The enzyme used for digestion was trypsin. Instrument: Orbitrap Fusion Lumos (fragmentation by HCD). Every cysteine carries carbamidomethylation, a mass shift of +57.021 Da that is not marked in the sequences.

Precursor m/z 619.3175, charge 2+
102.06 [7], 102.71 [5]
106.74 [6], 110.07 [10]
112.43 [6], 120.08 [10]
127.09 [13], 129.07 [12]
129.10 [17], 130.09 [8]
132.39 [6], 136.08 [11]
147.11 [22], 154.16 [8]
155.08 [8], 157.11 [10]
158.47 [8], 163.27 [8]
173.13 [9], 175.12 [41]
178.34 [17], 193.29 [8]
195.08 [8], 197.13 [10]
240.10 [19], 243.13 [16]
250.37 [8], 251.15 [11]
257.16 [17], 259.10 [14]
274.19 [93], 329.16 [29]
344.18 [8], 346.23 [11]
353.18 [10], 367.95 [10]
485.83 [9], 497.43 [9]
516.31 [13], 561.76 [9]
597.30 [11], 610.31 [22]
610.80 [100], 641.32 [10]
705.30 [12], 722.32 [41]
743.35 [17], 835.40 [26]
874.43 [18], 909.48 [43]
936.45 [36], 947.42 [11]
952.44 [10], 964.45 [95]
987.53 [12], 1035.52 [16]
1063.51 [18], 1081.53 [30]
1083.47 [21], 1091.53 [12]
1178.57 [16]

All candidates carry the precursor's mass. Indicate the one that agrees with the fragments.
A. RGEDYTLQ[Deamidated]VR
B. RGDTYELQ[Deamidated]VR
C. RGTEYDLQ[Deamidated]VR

Choose B, RGDTYELQ[Deamidated]VR. Matched b and y ions by option: 8 for A, 10 for B and 8 for C.

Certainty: 0.99
Annotation:
parent-NH3++	610.80
b8	964.45
y2	274.19
y7	909.48
y1	175.12
b6	722.32
a8	936.45
y9	1081.53
b3	329.16
b7	835.40
parent-H2O++	610.31
b9	1063.51
y2-NH3	257.16
a9	1035.52
internal-EL	243.13
y4	516.31
b6-NH3	705.30
b8-NH3	947.42
imm(Y)	136.08
y1-H2O	157.11
imm(E)	102.06